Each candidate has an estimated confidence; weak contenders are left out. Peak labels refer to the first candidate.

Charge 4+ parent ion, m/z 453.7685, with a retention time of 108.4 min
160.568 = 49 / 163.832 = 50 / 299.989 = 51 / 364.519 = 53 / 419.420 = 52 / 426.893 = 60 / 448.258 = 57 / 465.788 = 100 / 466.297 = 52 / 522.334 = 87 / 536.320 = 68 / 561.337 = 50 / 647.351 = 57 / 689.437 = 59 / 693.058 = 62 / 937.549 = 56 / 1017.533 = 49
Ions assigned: y4+ (448.26), y5+ +L (561.34), y6+ +K (689.44), y9++ +GAL (465.79), y10++ +L (522.33)
Possible identities:
- FLHGNVTLGALKLPFGK | fairly high, 90%
Modified residues: none
Molecular formula: C87H138N22O20
Monoisotopic mass: 1811.0458 Da
Intensity explained: 35%
Bonds covered: 5 of 16
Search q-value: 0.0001
Source protein: Ubiquitin-like protein 3 (Ubl3, Q9Z2M6)
Taxon: Mus musculus
Neutral mass: 1811.045 Da

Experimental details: The sample was sourced from Mus musculus. Digest: trypsin. The instrument in this experiment was Orbitrap Exploris 480; ions were fragmented by HCD.